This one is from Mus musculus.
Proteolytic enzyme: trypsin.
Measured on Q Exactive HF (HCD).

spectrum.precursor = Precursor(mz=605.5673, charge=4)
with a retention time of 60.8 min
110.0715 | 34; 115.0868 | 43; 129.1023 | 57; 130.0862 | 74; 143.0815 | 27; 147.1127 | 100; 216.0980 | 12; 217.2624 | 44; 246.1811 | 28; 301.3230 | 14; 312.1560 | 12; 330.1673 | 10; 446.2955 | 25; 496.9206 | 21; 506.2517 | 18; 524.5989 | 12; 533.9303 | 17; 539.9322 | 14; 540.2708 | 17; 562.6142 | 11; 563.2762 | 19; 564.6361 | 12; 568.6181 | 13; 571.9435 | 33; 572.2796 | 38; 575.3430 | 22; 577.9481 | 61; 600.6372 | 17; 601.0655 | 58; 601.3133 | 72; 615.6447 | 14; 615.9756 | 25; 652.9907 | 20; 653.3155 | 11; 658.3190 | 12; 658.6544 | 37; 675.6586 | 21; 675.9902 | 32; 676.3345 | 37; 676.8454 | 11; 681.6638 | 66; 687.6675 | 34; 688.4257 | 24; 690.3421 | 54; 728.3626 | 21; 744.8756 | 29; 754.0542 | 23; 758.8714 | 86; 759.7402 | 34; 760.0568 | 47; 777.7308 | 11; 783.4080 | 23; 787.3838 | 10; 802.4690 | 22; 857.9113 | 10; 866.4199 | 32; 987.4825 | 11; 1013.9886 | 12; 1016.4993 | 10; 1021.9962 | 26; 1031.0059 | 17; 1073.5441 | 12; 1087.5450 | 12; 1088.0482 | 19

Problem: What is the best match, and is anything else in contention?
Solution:
1. AASNLRDNYRFAHTNIESLVK (99%)

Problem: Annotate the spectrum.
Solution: Imm-H at 110.0715; a2 at 115.0868; y1-H2O at 129.1023; y1-NH3 at 130.0862; b2 at 143.0815; y1 at 147.1127; internal-TN at 216.0980; y2 at 246.1811; internal-IES-H2O at 312.1560; internal-IES at 330.1673; y4 at 446.2955; b13^3+ at 506.2517; b14^3+ at 539.9322; b14^3+ isotope at 540.2708; y14^3+ at 564.6361; b10-H2O^2+ at 572.2796; y5 at 575.3430; b15^3+ at 577.9481; precursor-H2O^4+ at 601.0655; precursor-NH3^4+ at 601.3133; b16^3+ at 615.6447; b16^3+ isotope at 615.9756; b17^3+ at 658.6544; b18^3+ at 687.6675; y6 at 688.4257; b12^2+ at 690.3421; b7 at 728.3626; b13^2+ at 758.8714; y19^3+ at 759.7402; y20^3+ at 783.4080; y7 at 802.4690; b15-NH3^2+ at 857.9113; b15^2+ at 866.4199; b17^2+ at 987.4825; b18-H2O^2+ at 1021.9962; b18^2+ at 1031.0059; b19^2+ at 1087.5450; b19^2+ isotope at 1088.0482

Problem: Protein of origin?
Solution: Protein disulfide-isomerase A3 (Pdia3, P27773), residues 174 to 194.

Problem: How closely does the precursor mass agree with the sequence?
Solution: Theoretical m/z 605.5674; mass error -0.1 ppm.